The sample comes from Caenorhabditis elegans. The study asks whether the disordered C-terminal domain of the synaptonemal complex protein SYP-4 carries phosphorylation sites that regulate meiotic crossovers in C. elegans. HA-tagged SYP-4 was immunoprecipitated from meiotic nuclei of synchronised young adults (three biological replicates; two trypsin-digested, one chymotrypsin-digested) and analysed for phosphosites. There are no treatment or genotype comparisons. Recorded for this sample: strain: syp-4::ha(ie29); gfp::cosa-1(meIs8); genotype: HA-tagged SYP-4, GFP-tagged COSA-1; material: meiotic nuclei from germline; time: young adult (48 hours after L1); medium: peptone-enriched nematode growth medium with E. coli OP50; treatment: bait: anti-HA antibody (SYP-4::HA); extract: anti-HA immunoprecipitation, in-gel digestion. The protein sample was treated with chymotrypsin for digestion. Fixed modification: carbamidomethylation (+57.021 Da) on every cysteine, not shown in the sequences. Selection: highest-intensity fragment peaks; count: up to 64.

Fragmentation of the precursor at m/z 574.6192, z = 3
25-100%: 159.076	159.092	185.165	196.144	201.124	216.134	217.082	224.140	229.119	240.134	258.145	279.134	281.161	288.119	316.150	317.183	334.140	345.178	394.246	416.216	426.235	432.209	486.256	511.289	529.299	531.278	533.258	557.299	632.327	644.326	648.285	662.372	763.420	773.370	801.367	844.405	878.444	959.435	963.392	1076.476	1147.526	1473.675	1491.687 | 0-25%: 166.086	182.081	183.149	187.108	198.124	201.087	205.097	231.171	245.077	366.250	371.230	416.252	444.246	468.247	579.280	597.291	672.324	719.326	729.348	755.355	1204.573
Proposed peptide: SAEKLDEADTSKTDVL (confident)
Chemical formula: C71H120N18O31
Measured neutral mass: 1720.836 Da
Residues the ladder does not order: S1-A2, S11-D14, V15-L16
Peak assignments: 159.076 b2, 231.171 y2, 288.119 b3, 316.150 int(TDV), 317.183 int(TSK), 345.178 int(KTD), 371.230 int(EKL), 416.216 b4, 432.209 int(DTSK), 444.246 int(KTDV), 486.256 int(EKLD), 511.289 b5-H2O, 529.299 b5, 644.326 b6, 662.372 y6, 755.355 b7-H2O, 763.420 y7, 773.370 b7, 844.405 b8, 878.444 y8, 959.435 b9, 1473.675 b14-H2O, 1491.687 b14